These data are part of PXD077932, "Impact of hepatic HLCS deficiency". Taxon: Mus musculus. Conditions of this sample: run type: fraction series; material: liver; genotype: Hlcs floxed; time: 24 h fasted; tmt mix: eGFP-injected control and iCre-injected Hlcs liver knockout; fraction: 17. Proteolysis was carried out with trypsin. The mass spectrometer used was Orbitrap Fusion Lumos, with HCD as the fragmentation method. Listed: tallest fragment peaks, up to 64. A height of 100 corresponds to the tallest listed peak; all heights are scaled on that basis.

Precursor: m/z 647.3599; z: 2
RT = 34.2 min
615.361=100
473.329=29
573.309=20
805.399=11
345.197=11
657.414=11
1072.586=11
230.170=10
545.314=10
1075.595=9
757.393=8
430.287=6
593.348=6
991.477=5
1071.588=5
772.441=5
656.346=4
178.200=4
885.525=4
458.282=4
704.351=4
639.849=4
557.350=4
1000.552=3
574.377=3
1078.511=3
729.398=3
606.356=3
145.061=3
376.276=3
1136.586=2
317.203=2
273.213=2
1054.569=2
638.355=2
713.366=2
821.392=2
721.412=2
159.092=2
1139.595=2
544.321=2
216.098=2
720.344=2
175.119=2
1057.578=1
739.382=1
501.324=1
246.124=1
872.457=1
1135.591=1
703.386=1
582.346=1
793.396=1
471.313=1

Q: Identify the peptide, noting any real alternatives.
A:
* [TMT6plex]-DIDM[Oxidation]TPK[TMT6plex]: 0.99

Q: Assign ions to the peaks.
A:
- 376.276: y1
- 473.329: y2
- 574.377: y3
- 721.412: y4
- 345.197: b1
- 458.282: b2
- 573.309: b3
- 720.344: b4
- 821.392: b5
- 557.350: y3-NH3
- 657.414: y4-CH4SO
- 772.441: y5-CH4SO
- 885.525: y6-CH4SO
- 656.346: b4-CH4SO
- 757.393: b5-CH4SO
- 317.203: a1
- 430.287: a2
- 545.314: a3
- 793.396: a5
- 615.361: precursor-CH4SO^2
- 638.355: precursor-H2O^2
- 230.170: intact tag

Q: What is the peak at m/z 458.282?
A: The peak at m/z 458.282 is the ion b2, which here means the first 2 residues (DI), charge 1+.

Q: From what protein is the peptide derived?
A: Cytochrome P450 2C40 (Cyp2c40, P56657), residues 466 to 472 (other genes whose proteins hold it: 2).